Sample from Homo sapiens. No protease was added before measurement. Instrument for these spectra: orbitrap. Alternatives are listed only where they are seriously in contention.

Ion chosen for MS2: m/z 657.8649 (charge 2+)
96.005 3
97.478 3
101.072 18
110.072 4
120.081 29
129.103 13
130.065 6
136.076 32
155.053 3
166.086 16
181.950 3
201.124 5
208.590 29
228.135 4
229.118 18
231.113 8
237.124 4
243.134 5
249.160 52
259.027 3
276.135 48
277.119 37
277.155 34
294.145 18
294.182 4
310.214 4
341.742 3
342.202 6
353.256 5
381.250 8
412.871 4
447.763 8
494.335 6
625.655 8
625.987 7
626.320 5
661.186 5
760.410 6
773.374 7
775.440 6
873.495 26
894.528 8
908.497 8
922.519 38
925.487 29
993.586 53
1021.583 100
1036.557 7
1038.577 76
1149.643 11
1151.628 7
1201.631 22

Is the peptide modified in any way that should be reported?
The answer is no.

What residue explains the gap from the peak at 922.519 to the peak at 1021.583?
A difference of 99.064 is observed; it matches valine (V), residue mass 99.068.

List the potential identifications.
- IYITRQFVQF (prob. 0.99)

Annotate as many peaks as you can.
101.072 [imm Q]; 120.081 [imm F]; 136.076 [imm Y]; 166.086 [y1+]; 228.135 [int VQ]; 249.160 [a2+]; 276.135 [y2-H2O+]; 277.119 [y2-NH3+]; 277.155 [b2+]; 294.145 [y2+]; 775.440 [b6+]; 922.519 [b7+]; 925.487 [y7+]; 993.586 [a8+]; 1021.583 [b8+]; 1038.577 [y8+]; 1149.643 [b9+]; 1201.631 [y9+]

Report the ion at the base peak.
m/z 1021.583: b8+, the first 8 residues (IYITRQFV), charge 1+.